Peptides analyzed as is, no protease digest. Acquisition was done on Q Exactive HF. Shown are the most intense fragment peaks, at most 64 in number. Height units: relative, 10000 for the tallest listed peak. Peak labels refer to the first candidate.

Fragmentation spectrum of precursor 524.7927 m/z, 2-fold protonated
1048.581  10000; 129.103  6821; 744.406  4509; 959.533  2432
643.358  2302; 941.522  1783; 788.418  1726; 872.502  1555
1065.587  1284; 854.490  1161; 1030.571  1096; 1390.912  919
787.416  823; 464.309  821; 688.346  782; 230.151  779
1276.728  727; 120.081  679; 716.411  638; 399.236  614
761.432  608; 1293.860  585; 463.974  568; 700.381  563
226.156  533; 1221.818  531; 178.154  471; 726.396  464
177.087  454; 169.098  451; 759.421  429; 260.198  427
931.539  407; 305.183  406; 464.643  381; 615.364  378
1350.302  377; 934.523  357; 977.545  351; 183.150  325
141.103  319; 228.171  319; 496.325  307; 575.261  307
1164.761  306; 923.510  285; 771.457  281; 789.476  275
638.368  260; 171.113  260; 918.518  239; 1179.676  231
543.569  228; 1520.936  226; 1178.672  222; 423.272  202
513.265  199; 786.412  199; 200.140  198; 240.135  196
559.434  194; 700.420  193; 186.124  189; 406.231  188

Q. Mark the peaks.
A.
- 177.087: y2 +SA
- 305.183: y3 +K
- 406.231: y4 +T
- 399.236: b3 +REL
- 643.358: b5 +PF
- 744.406: b6 +T
- 872.502: b7 +K
- 959.533: b8 +S
- 240.135: b4-NH3 2+
- 726.396: b6-H2O
- 854.490: b7-H2O
- 941.522: b8-H2O
- 615.364: a5
- 716.411: a6
- 931.539: a8
- 1048.581: parent
- 120.081: F immonium

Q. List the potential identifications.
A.
1) RELPFTKSA, 99%

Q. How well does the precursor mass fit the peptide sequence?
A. The expected m/z is 524.7929, making the error -0.4 ppm.

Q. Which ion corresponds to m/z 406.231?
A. The peak at m/z 406.231 belongs to y4, i.e. the last 4 residues (TKSA), charge 1+.

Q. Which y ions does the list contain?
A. y2, y3 and y4.